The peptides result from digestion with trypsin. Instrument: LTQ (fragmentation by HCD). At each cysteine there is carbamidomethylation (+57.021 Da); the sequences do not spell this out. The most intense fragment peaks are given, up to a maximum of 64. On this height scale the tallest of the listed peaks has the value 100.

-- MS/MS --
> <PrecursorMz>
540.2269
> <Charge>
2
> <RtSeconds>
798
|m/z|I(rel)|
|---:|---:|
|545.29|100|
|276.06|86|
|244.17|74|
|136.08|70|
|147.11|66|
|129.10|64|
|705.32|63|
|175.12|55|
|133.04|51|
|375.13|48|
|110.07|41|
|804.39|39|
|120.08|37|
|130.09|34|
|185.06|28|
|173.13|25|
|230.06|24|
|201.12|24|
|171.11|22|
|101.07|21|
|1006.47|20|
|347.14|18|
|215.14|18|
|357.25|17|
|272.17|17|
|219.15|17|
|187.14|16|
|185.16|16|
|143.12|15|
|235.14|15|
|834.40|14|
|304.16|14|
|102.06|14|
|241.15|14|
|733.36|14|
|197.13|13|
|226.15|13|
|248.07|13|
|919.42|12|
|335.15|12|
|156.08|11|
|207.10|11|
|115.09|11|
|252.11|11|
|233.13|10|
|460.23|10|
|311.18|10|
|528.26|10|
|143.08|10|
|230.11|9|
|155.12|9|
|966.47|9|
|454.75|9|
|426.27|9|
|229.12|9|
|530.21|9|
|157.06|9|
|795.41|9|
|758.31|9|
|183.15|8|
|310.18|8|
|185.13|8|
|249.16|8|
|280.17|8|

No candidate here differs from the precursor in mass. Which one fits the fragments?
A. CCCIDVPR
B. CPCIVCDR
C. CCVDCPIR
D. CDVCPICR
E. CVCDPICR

Choose D, CDVCPICR. Matching the b and y ions to the spectrum gives 3 for A, 2 for B, 3 for C, 8 for D and 4 for E.

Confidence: very strong
Peaks accounted for: 133.04 (a1); 175.12 (y1); 248.07 (a2); 276.06 (b2); 335.15 (y2); 347.14 (a3); 375.13 (b3); 528.26 (y4-NH3); 545.29 (y4); 705.32 (y5); 804.39 (y6); 919.42 (y7)